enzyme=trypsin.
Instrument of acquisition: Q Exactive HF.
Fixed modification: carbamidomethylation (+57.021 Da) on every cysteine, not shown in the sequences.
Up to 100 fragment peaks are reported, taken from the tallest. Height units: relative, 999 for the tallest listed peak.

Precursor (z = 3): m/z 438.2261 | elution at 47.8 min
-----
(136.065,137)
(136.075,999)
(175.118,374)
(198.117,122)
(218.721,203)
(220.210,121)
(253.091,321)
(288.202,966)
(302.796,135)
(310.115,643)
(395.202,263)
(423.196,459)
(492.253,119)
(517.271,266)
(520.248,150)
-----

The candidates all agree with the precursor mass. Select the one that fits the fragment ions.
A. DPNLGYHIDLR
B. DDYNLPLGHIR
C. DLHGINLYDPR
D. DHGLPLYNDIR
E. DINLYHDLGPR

Option D.

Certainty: 99%
Peaks accounted for:
imm. Y 136.075
y_1+ 175.118
b_2+ 253.091
y_2+ 288.202
b_3+ 310.115
a_4+ 395.202
b_4+ 423.196
a_5+ 492.253
y_4+ 517.271
b_5+ 520.248